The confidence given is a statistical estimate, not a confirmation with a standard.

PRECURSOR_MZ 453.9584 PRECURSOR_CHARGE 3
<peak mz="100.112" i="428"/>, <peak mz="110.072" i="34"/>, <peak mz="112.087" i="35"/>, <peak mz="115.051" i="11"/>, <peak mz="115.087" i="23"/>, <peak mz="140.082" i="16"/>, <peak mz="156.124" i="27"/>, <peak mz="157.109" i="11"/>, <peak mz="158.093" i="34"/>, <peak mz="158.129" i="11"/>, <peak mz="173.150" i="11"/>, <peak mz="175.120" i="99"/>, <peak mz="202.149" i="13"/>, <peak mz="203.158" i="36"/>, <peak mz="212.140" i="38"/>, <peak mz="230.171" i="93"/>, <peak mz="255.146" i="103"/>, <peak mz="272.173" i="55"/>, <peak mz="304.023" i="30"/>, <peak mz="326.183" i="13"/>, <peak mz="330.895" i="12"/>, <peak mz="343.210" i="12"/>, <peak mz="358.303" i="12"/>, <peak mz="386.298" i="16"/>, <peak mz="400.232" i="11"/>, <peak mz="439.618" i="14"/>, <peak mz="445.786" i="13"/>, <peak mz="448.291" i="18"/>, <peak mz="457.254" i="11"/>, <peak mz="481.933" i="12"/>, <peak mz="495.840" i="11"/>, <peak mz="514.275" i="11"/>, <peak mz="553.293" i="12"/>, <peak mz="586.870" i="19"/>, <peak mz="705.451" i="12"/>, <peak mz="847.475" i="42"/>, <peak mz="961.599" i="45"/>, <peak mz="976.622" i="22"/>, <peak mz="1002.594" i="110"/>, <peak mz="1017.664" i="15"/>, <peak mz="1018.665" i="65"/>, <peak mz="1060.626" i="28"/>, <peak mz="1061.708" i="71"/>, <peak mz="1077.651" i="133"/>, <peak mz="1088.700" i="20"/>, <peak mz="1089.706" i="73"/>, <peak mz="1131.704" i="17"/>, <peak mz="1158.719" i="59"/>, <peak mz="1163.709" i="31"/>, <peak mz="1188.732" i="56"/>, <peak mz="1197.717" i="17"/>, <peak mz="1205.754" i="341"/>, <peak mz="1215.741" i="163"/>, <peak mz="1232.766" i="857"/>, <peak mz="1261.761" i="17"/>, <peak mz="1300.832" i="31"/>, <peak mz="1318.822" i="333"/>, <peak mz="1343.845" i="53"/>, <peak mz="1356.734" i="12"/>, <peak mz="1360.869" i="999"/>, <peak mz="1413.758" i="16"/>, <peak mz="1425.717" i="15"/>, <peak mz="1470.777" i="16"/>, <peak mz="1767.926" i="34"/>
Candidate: [TMT6plex]-KSTGGK[TMT6plex]APR
Assignment confidence: 50%
Other possibilities: K[TMT6plex]STGGK[TMT6plex]APR (10%)
The fragments leave the site open.
Neutral mass: 1358.853 Da
Annotated peaks, taking the likeliest candidate:
<peak mz="100.112" i="428"/> <unknown>, <peak mz="110.072" i="34"/> <unknown>, <peak mz="112.087" i="35"/> <imm(R-NH3)>, <peak mz="115.051" i="11"/> <unknown>, <peak mz="115.087" i="23"/> <unknown>, <peak mz="140.082" i="16"/> <unknown>, <peak mz="156.124" i="27"/> <unknown>, <peak mz="157.109" i="11"/> <y1-H2O>, <peak mz="158.093" i="34"/> <y1-NH3>, <peak mz="158.129" i="11"/> <unknown>, <peak mz="173.150" i="11"/> <unknown>, <peak mz="175.120" i="99"/> <y1>, <peak mz="202.149" i="13"/> <unknown>, <peak mz="203.158" i="36"/> <unknown>, <peak mz="212.140" i="38"/> <unknown>, <peak mz="230.171" i="93"/> <tag ion>, <peak mz="255.146" i="103"/> <y2-NH3>, <peak mz="272.173" i="55"/> <y2>, <peak mz="304.023" i="30"/> <unknown>, <peak mz="326.183" i="13"/> <y3-NH3>, <peak mz="330.895" i="12"/> <unknown>, <peak mz="343.210" i="12"/> <y3>, <peak mz="358.303" i="12"/> <unknown>, <peak mz="386.298" i="16"/> <unknown>, <peak mz="400.232" i="11"/> <unknown>, <peak mz="439.618" i="14"/> <unknown>, <peak mz="445.786" i="13"/> <unknown>, <peak mz="448.291" i="18"/> <unknown>, <peak mz="457.254" i="11"/> <unknown>, <peak mz="481.933" i="12"/> <unknown>, <peak mz="495.840" i="11"/> <unknown>, <peak mz="514.275" i="11"/> <unknown>, <peak mz="553.293" i="12"/> <unknown>, <peak mz="586.870" i="19"/> <unknown>, <peak mz="705.451" i="12"/> <unknown>, <peak mz="847.475" i="42"/> <unknown>, <peak mz="961.599" i="45"/> <unknown>, <peak mz="976.622" i="22"/> <unknown>, <peak mz="1002.594" i="110"/> <y8>, <peak mz="1017.664" i="15"/> <unknown>, <peak mz="1018.665" i="65"/> <unknown>, <peak mz="1060.626" i="28"/> <unknown>, <peak mz="1061.708" i="71"/> <unknown>, <peak mz="1077.651" i="133"/> <unknown>, <peak mz="1088.700" i="20"/> <unknown>, <peak mz="1089.706" i="73"/> <unknown>, <peak mz="1131.704" i="17"/> <unknown>, <peak mz="1158.719" i="59"/> <unknown>, <peak mz="1163.709" i="31"/> <unknown>, <peak mz="1188.732" i="56"/> <unknown>, <peak mz="1197.717" i="17"/> <unknown>, <peak mz="1205.754" i="341"/> <unknown>, <peak mz="1215.741" i="163"/> <unknown>, <peak mz="1232.766" i="857"/> <unknown>, <peak mz="1261.761" i="17"/> <unknown>, <peak mz="1300.832" i="31"/> <unknown>, <peak mz="1318.822" i="333"/> <unknown>, <peak mz="1343.845" i="53"/> <unknown>, <peak mz="1356.734" i="12"/> <unknown>, <peak mz="1360.869" i="999"/> <unknown>, <peak mz="1413.758" i="16"/> <unknown>, <peak mz="1425.717" i="15"/> <unknown>, <peak mz="1470.777" i="16"/> <unknown>, <peak mz="1767.926" i="34"/> <unknown>

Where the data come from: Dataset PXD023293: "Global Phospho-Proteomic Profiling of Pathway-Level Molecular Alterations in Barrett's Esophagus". The specimen is from Homo sapiens. Sample conditions: material: esophageal biopsy; multiplexed: Barrett's esophagus, paired adjacent normal and non-Barrett's control biopsies. Protease: trypsin. Mass spectrometer: Q Exactive HF-X. Multiply charged fragments may be listed at their singly charged m/z, since the data were charge-deconvoluted.